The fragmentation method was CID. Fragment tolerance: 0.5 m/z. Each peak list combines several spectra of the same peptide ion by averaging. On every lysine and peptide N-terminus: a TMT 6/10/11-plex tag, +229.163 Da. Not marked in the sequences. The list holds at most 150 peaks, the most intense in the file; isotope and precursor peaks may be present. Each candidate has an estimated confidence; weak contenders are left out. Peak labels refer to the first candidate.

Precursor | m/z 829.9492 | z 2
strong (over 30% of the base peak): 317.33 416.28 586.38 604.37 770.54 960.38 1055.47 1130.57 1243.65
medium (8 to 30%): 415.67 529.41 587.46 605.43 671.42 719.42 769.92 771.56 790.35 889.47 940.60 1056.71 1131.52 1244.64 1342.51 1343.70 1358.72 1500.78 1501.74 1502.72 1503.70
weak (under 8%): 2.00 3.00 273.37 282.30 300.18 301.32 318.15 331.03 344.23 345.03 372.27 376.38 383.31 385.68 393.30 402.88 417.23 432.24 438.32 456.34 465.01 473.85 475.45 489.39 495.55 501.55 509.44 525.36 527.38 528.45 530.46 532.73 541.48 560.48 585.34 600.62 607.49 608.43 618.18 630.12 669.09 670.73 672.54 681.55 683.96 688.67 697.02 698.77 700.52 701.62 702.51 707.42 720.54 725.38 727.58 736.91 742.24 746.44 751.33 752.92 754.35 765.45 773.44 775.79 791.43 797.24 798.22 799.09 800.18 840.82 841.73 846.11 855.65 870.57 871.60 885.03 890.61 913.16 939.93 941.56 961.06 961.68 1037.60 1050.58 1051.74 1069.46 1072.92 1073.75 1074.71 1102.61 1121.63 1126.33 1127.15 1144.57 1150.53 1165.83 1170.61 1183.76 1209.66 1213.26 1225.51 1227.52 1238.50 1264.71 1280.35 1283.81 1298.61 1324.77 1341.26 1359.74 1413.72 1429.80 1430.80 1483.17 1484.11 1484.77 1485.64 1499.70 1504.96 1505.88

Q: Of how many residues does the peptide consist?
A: It contains 15 residues.

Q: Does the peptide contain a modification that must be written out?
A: Negative.

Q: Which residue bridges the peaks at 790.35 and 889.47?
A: The gap comes to 99.12. The residue that fits is valine (V), residue mass 99.07.

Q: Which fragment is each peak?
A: 317.33 y3 +AAR; 604.37 y6 +ATD; 719.42 y7 +D; 790.35 y8 +A; 889.47 y9 +V; 960.38 y10 +A; 1130.57 y12 +GI; 1243.65 y13 +I; 1358.72 y14 +D; 301.32 b1 +A; 416.28 b2 +D; 529.41 b3 +I; 586.38 b4 +G; 770.54 b6 +IA; 940.60 b8 +VA; 1055.47 b9 +D; 1413.72 b13; 1484.77 b14 +A; 300.18 y3-NH3; 773.44 y8-NH3; 1324.77 b12-H2O; 273.37 a1; 671.42 a5; 417.23 b2 M+1; 530.46 b3 M+1; 587.46 b4 M+1; 605.43 y6 M+1; 720.54 y7 M+1; 771.56 b6 M+1; 791.43 y8 M+1; 890.61 y9 M+1; 941.56 b8 M+1; 1131.52 y12 M+1; 1244.64 y13 M+1; 1359.74 y14 M+1; 1485.64 b14 M+1

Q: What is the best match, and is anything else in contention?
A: ADIGIAVADATDAAR - very high

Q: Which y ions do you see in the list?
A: y3, y6, y7, y8, y9, y10, y12, y13 and y14.